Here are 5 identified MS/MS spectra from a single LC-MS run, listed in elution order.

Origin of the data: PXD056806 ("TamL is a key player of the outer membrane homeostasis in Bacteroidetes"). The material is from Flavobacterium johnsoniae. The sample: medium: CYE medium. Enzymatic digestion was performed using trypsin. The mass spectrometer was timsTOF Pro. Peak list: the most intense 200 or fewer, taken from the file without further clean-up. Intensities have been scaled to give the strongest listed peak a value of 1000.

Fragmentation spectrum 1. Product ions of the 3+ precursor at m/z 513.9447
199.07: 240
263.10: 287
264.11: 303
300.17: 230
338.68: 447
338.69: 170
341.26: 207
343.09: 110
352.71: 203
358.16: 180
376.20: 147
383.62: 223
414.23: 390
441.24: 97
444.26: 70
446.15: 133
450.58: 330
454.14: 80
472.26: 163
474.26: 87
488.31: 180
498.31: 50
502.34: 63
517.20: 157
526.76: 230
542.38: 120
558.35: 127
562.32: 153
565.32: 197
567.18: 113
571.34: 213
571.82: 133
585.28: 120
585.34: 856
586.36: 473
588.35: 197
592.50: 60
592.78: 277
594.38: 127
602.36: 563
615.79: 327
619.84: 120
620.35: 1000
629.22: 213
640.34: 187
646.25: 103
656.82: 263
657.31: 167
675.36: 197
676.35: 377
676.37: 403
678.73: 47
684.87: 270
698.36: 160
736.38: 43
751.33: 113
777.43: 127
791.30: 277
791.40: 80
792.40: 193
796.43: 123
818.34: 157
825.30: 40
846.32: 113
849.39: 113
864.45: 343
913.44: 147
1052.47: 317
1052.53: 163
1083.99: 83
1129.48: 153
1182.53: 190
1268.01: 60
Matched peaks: 338.68 y6 2+, 341.26 b3, 474.26 int(VLFN), 488.31 b4, 526.76 y9 2+, 585.34 b5-NH3, 602.36 b5, 656.82 y11 2+, 676.35 y6, 791.40 y7, 864.45 b7, 1182.53 y10-NH3
Candidates:
- KVLFNFDSENAKK (99%)
Intensity explained: 25%
Protein: TonB-dependent receptor (Fjoh_0545, A5FMJ2)

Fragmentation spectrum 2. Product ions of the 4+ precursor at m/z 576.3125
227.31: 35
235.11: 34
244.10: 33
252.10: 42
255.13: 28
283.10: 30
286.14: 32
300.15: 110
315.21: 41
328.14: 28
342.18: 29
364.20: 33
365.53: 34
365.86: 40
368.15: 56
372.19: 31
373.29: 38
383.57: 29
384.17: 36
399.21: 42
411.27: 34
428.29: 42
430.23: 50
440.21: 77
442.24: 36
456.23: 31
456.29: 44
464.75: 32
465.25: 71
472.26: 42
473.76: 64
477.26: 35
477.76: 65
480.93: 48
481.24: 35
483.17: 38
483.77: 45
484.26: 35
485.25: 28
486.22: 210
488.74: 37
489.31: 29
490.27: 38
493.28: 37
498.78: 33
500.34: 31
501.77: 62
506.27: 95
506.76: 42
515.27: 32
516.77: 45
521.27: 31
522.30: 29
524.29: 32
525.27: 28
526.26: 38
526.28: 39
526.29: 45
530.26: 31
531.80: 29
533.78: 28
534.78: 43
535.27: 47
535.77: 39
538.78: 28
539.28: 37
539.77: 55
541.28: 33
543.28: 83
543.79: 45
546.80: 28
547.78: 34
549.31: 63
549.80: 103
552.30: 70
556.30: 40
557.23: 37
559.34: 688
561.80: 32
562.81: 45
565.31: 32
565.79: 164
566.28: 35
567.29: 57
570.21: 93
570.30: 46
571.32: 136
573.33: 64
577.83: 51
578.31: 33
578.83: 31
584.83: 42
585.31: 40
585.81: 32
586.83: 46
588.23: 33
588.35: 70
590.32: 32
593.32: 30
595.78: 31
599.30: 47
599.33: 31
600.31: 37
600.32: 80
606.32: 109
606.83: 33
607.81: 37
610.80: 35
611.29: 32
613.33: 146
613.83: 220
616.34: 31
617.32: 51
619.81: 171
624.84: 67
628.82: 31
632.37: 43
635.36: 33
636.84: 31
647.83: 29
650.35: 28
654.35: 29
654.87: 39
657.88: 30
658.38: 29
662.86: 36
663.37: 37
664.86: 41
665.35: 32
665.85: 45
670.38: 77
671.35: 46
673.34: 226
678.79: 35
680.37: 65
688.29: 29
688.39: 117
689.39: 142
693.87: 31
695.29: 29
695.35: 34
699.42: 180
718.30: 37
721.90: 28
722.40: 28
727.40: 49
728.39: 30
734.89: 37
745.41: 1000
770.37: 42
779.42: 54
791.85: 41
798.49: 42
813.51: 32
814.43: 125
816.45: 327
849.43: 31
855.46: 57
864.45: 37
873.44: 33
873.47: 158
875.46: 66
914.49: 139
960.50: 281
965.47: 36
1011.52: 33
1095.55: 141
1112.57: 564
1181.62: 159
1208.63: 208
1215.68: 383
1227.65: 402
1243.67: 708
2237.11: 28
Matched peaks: 300.15 int(ADI), 315.21 a3, 364.20 y7-H2O 2+, 373.29 y3, 399.21 b7-NH3 2+, 430.23 int(NTTI), 456.23 b8-NH3 2+, 456.29 b4, 464.75 b8 2+, 477.26 b13 3+, 506.27 b9-H2O 2+, 506.76 b9-NH3 2+, 515.27 b9 2+, 559.34 y5, 565.79 b10 2+, 571.32 b5, 578.31 y12-NH3 2+, 586.83 y12 2+, 613.33 b11-H2O 2+, 613.83 b11-NH3 2+, 662.86 b12-H2O 2+, 663.37 b12-NH3 2+, 670.38 y6-H2O, 671.35 y6-NH3, 688.39 y6, 699.42 b6, 727.40 y7-H2O, 728.39 y7-NH3, 734.89 b14-H2O 2+, 745.41 y7, 779.42 b15 2+, 814.43 b7, 816.45 y8, 855.46 y9-H2O, 873.47 y9, 960.50 y10, 965.47 b19 2+, 1011.52 b9-H2O, 1112.57 b10-H2O, 1215.68 a11, 1243.67 b11
Candidates:
- RVSIDKDNTTIVSGAGEADIIK (99%)
Intensity explained: 48%
Protein: Chaperonin GroEL (groEL, A5FIV1)

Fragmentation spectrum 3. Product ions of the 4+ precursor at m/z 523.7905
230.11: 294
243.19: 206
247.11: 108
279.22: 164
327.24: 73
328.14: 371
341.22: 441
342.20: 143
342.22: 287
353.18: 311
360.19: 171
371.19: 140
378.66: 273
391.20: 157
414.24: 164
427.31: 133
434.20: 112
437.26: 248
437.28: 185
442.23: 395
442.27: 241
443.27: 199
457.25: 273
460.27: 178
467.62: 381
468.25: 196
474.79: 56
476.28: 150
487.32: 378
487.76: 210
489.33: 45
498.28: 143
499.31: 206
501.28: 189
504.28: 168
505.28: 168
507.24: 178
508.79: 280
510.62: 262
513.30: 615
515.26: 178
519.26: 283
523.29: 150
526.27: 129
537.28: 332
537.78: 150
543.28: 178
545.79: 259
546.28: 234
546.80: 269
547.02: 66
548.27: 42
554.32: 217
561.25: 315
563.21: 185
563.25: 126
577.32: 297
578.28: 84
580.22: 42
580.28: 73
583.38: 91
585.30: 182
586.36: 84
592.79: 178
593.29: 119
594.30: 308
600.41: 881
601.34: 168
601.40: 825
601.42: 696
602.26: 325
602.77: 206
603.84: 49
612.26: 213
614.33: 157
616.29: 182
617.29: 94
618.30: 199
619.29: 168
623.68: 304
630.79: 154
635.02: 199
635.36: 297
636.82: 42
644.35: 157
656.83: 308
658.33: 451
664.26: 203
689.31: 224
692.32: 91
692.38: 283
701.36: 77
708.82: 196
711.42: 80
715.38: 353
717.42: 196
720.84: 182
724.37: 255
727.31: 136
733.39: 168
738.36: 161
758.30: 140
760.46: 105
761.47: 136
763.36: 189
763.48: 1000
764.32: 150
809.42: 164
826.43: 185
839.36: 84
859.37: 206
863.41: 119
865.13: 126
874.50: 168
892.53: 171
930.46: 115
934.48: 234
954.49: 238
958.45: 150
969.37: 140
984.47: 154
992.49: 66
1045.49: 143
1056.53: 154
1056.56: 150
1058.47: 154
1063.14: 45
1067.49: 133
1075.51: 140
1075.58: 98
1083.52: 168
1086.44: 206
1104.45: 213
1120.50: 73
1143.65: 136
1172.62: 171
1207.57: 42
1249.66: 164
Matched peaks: 327.24 b3, 391.20 int(YIN), 414.24 int(KVDA), 442.27 b4, 487.32 y4, 498.28 y12 3+, 504.28 int(YINL), 513.30 b5, 519.26 int(QYIN), 537.28 b10 2+, 537.78 b10 2+ isotope, 583.38 y5-NH3, 592.79 b11-NH3 2+, 593.29 b11-NH3 2+ isotope, 600.41 y5, 601.42 y5 isotope, 656.83 b12-NH3 2+, 715.38 b7, 738.36 b13-NH3 2+, 763.48 y6, 826.43 b8-NH3, 874.50 y7-NH3, 954.49 b9-H2O, 1056.53 b10-NH3, 1249.66 y10
Candidates:
- VKVDASDKETQQYINLIK (90%)
Intensity explained: 26%

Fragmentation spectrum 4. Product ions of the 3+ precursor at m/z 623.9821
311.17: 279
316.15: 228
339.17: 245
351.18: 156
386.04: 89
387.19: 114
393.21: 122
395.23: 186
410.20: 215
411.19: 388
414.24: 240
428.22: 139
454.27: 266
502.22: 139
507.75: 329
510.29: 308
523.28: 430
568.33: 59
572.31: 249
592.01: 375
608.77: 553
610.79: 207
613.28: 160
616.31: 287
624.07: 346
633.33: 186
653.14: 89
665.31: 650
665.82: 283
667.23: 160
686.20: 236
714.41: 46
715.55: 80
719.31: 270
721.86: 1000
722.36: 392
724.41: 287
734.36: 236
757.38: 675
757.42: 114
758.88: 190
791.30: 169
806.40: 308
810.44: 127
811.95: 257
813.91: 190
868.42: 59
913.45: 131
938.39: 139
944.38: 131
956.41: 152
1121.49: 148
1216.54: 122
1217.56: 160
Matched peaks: 339.17 b3-H2O, 410.20 b4-H2O, 411.19 b4-NH3, 428.22 b4, 507.75 y8 2+, 523.28 b5-H2O, 608.77 y10 2+, 633.33 y5-H2O, 665.31 y11 2+, 721.86 y12 2+, 722.36 y12 2+ isotope, 757.38 y13 2+, 813.91 y14 2+, 1216.54 y10, 1217.56 y10 isotope
Candidates:
- ENLALIDSFSEFKDNK (90%)
Intensity explained: 43%
Protein: Transcription termination/antitermination protein NusA (nusA, A0A1M5G7I2)

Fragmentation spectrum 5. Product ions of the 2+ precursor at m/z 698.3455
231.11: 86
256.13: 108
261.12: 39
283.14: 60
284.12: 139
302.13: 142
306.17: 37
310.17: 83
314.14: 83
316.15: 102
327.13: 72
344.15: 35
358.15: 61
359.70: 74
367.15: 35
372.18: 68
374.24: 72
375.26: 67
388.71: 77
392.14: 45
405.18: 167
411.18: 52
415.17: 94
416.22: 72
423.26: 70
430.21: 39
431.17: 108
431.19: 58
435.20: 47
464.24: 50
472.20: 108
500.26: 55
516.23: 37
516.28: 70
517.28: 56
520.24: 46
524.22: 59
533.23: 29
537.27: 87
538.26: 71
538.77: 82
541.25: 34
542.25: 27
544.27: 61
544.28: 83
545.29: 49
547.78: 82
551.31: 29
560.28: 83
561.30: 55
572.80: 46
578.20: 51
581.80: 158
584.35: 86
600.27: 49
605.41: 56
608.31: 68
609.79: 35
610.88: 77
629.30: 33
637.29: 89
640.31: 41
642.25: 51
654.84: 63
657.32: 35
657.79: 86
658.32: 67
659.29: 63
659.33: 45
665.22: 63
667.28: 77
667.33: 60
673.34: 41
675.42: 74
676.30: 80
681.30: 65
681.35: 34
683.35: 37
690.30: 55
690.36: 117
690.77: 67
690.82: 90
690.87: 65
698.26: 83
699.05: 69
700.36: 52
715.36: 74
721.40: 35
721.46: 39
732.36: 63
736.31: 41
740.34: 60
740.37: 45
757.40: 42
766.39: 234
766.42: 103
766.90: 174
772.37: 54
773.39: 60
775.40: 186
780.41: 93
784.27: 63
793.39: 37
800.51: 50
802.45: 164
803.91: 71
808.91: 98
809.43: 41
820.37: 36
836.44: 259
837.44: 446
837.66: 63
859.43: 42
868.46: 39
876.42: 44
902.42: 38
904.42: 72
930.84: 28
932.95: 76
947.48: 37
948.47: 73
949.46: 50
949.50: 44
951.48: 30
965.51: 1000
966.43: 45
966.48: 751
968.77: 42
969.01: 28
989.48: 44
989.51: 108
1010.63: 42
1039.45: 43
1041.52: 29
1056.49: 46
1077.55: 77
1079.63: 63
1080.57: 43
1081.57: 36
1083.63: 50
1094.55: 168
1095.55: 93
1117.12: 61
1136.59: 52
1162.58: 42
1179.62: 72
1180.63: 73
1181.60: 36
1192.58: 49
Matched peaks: 284.12 b3-H2O, 302.13 b3, 372.18 y3-H2O, 431.17 b4, 520.24 y4-NH3, 537.27 y4, 538.77 y9-H2O 2+, 547.78 y9 2+, 608.31 y5, 859.43 b8, 868.46 y7, 948.47 y8-NH3, 965.51 y8, 1077.55 y9-NH3, 1094.55 y9, 1095.55 y9 isotope
Candidates:
- DSVEPFLAFENK (90%)
Intensity explained: 19%
Protein: Orotidine 5'-phosphate decarboxylase (pyrF, A5FHG4)